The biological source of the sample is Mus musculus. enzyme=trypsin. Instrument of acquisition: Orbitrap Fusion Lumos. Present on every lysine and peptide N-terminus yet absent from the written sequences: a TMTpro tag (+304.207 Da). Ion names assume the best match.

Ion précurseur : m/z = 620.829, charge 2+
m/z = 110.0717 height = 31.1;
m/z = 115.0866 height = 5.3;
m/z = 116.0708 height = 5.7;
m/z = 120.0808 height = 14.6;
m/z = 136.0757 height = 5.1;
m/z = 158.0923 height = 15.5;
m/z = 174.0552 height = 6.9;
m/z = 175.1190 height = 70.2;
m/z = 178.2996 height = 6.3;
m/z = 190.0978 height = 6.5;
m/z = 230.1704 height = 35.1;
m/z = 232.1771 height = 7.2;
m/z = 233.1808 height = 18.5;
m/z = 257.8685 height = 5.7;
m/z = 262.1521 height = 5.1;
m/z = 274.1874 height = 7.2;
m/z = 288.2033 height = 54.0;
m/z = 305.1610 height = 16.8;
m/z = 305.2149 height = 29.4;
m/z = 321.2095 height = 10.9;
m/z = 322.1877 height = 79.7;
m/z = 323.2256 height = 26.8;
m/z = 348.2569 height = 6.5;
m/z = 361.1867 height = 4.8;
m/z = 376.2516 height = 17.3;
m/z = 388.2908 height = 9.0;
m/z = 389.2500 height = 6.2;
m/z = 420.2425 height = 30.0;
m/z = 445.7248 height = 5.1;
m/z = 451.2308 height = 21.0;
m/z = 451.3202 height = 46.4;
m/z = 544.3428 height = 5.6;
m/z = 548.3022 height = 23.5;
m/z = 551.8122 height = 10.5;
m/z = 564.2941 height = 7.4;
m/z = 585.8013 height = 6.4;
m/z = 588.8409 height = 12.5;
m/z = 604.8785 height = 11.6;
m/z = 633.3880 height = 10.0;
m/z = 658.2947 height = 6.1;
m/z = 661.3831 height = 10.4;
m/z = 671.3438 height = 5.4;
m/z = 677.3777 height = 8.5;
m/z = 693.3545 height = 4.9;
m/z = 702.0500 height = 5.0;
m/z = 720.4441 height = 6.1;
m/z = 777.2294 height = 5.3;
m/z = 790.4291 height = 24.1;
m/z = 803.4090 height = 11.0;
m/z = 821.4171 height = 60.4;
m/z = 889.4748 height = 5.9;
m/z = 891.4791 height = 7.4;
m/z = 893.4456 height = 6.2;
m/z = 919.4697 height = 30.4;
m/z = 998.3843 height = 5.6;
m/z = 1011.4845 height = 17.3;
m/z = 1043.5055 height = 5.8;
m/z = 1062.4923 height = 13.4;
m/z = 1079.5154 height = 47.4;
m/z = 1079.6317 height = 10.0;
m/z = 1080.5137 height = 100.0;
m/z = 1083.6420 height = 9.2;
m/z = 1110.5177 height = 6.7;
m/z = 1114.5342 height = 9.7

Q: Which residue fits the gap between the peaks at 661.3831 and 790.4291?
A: Observed 129.0460, residue mass 129.0426, matched to glutamate (E).

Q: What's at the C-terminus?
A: Arginine (R).

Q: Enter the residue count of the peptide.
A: 7 residues.

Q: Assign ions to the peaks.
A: 120.0808 Imm-F | 158.0923 y1-NH3 | 175.1190 y1 | 305.1610 y2-NH3 | 305.2149 intact tag | 322.1877 y2 | 420.2425 b1 | 451.2308 y3 | 548.3022 b2 | 633.3880 a3 | 661.3831 b3 | 693.3545 y5 | 790.4291 b4 | 803.4090 y6-H2O | 821.4171 y6 | 891.4791 a5 | 919.4697 b5

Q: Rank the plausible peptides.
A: DQLEEFR - 0.99